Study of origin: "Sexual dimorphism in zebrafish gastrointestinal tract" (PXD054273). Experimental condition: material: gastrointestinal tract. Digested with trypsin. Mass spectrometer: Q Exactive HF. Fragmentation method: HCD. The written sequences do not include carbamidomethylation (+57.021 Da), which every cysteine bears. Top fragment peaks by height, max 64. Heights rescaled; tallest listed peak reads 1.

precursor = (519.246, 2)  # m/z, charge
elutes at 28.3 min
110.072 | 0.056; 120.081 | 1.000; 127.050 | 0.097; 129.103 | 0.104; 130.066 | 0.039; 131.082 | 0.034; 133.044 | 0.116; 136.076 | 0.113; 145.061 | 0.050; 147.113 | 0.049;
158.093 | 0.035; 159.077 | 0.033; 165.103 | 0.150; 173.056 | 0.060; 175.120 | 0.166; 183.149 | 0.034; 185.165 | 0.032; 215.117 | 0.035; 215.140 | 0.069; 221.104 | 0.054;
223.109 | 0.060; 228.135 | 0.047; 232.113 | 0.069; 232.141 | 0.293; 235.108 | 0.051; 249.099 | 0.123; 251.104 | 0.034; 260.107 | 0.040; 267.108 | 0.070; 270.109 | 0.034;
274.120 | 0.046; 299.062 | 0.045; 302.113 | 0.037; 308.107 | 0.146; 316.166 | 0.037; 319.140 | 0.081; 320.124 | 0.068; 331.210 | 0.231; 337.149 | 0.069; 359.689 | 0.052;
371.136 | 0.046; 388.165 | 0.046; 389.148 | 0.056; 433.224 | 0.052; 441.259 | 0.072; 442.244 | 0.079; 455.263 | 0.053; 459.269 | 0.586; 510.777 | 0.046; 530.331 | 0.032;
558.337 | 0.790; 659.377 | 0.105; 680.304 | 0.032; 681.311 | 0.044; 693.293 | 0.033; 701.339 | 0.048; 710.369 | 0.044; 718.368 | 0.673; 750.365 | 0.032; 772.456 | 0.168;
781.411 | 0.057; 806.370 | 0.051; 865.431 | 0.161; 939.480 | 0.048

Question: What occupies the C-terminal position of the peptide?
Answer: The residue is arginine (R).

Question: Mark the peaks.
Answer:
* 120.081 = immonium F
* 558.337 = y5+
* 718.368 = y6+
* 459.269 = y4+
* 232.141 = y2+
* 331.210 = y3+
* 175.120 = y1+
* 865.431 = y7+
* 308.107 = int FC
* 133.044 = immonium C(cam)
* 442.244 = y4-NH3+
* 441.259 = y4-H2O+
* 232.113 = int CV-CO
* 320.124 = b3+
* 173.056 = b2+
* 359.689 = y6++
* 433.224 = y7++
* 145.061 = a2+
* 701.339 = y6-NH3+
* 228.135 = int VQ
* 388.165 = int CVQ
* 260.107 = int CV
* 302.113 = b3-H2O+
* 158.093 = y1-NH3+
* 215.117 = y2-NH3+

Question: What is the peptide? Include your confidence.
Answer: GDFCVQVGR
Confidence: very high, 99%

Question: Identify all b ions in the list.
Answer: b2 and b3.

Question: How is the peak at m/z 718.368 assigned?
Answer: That's y6+ at m/z 718.368, in other words the last 6 residues (CVQVGR), charge 1+.

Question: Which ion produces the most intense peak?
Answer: The signal at m/z 120.081 is annotated immonium F: the immonium ion of phenylalanine.